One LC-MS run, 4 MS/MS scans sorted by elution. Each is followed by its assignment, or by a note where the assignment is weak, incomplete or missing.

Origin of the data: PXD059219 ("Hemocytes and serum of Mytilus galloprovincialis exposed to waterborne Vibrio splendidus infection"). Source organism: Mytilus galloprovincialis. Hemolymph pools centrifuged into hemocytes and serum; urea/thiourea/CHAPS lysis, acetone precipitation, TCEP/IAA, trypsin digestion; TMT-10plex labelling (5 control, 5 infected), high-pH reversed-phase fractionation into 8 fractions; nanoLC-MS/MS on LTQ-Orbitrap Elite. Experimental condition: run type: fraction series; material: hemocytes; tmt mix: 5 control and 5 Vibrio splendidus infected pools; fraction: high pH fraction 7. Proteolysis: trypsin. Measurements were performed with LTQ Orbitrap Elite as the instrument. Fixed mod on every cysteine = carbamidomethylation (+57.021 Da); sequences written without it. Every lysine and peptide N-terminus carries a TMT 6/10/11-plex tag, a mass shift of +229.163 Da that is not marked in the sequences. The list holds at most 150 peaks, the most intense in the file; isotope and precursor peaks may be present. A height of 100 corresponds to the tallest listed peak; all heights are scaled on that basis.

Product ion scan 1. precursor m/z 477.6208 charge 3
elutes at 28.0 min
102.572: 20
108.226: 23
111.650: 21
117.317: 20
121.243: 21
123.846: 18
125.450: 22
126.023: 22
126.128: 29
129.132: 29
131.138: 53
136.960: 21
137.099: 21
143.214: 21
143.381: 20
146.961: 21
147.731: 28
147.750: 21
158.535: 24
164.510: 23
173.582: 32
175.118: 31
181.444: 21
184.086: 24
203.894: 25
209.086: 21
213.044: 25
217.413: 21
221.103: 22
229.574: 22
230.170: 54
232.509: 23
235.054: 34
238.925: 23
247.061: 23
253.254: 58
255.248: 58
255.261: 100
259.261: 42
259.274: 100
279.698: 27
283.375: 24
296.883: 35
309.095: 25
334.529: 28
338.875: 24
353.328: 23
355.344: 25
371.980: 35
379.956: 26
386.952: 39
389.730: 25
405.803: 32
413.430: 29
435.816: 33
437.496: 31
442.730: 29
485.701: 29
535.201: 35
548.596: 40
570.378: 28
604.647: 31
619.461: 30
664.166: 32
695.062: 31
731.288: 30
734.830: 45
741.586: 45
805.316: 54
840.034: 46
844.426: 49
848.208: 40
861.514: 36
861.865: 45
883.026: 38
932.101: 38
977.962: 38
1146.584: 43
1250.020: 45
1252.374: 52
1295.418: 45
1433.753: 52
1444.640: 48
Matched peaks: no ion series assigned
Ranking: unknown

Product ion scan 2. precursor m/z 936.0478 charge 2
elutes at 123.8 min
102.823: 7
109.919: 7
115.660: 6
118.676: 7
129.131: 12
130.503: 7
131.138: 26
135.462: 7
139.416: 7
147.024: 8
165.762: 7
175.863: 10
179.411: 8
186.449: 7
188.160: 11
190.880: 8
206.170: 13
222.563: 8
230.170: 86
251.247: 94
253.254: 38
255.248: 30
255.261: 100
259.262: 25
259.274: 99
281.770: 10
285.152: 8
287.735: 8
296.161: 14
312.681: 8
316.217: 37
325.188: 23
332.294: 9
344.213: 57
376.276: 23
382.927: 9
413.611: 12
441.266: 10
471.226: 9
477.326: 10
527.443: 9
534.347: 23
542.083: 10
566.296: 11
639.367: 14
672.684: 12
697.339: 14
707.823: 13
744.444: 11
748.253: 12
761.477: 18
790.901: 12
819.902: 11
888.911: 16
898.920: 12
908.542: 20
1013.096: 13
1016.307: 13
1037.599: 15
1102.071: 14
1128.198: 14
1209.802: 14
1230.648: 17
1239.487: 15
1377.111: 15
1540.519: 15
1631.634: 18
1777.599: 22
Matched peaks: [(129.131, "tag reporter"), (131.138, "tag reporter"), (230.170, "intact tag"), (316.217, "a1"), (344.213, "b1"), (376.276, "y1"), (441.266, "b2"), (477.326, "y2"), (534.347, "y3"), (639.367, "b4"), (744.444, "y5-NH3"), (761.477, "y5"), (908.542, "y6")]
Ranking: {"NPPTPVQFNLGTK": "90%"}
Monoisotopic mass: 1870.0718 Da | Bonds covered: 8 of 12

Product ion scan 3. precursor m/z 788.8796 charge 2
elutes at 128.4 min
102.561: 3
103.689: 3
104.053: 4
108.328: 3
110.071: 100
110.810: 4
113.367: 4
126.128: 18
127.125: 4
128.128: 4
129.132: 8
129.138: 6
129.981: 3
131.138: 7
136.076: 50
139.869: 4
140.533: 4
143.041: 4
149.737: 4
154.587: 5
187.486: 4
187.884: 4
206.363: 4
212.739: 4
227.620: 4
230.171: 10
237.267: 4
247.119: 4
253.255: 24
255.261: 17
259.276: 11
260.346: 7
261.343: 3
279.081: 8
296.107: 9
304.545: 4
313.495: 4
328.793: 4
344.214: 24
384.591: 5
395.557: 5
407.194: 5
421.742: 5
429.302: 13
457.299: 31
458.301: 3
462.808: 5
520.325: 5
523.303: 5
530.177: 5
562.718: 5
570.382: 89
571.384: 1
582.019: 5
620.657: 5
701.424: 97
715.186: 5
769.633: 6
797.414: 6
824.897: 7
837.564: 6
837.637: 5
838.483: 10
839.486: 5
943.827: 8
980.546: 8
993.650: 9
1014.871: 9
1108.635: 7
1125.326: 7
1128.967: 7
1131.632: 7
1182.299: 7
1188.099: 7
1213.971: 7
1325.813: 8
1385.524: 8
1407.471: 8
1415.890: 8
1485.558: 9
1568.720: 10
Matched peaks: no ion series assigned
Ranking: no confident match

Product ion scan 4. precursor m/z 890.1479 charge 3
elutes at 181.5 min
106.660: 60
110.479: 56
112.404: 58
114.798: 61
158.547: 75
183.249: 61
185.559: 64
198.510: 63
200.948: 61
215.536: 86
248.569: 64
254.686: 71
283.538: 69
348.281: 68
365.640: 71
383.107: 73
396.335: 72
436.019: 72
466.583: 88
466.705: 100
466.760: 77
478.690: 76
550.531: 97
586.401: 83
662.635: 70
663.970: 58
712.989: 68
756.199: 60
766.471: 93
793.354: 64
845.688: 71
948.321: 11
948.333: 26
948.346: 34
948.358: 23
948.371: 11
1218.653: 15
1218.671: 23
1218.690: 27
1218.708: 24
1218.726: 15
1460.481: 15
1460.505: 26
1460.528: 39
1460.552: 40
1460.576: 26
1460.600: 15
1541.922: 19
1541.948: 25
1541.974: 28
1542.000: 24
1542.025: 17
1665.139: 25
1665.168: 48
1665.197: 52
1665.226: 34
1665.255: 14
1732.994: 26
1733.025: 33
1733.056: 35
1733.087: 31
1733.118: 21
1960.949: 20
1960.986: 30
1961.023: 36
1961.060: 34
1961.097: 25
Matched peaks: no ion series assigned
Ranking: no reliable match